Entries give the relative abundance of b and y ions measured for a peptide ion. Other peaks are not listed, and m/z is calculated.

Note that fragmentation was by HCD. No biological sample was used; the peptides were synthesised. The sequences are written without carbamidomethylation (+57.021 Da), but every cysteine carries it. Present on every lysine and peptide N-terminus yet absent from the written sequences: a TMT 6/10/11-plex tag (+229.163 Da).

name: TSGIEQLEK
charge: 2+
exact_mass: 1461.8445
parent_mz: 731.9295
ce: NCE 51
peaks:
  875.504: 10  # y5
  845.457: 110  # b6
  746.461: 20  # y4
  717.398: 320  # b5
  618.402: 70  # y3
  588.355: 330  # b4
  505.318: 130  # y2
  475.271: 999  # b3
  418.250: 500  # b2
  376.276: 330  # y1
  331.218: 440  # b1

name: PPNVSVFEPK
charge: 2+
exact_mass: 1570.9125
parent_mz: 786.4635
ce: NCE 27
peaks:
  1245.704: 80  # y9
  1148.651: 20  # y8
  1099.599: 350  # b8
  1034.608: 30  # y7
  970.556: 80  # b7
  935.540: 130  # y6
  848.508: 50  # y5
  823.488: 110  # b6
  749.440: 120  # y4
  724.419: 70  # b5
  637.387: 140  # b4
  602.371: 80  # y3
  538.319: 50  # b3
  473.328: 999  # y2
  376.276: 50  # y1
  327.223: 20  # b1

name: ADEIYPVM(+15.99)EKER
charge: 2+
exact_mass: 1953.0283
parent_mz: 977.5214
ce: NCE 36
peaks:
  1296.682: 62  # y8
  1133.619: 125  # y7
  1017.545: 125  # b7
  937.497: 375  # y5
  821.424: 749  # b5
  790.462: 125  # y4
  661.419: 187  # y3
  658.361: 812  # b4
  545.277: 999  # b3
  416.234: 874  # b2
  301.207: 250  # b1
  175.119: 250  # y1

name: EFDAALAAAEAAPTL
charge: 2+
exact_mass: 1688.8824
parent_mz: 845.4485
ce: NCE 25
peaks:
  1360.695: 549  # b12
  1289.657: 210  # b11
  1218.620: 120  # b10
  1089.578: 100  # b9
  1018.541: 170  # b8
  947.504: 170  # b7
  876.466: 130  # b6
  763.382: 70  # b5
  692.345: 10  # b4
  621.308: 30  # b3
  472.277: 10  # y5
  401.239: 110  # y4
  330.202: 999  # y3
  233.150: 80  # y2

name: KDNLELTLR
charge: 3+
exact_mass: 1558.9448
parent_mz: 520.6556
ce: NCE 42
peaks:
  1058.625: 20  # b5
  973.531: 60  # y8
  858.504: 210  # y7
  816.498: 30  # b3
  744.461: 90  # y6
  693.424: 60  # b8++
  636.882: 50  # b7++
  631.377: 110  # y5
  587.428: 20  # b1
  586.358: 200  # b6++
  529.816: 999  # b5++
  502.335: 280  # y4
  465.295: 310  # b4++
  408.753: 539  # b3++
  389.251: 100  # y3
  372.734: 30  # y6++
  351.731: 829  # b2++
  294.218: 70  # b1++
  288.203: 110  # y2
  175.119: 989  # y1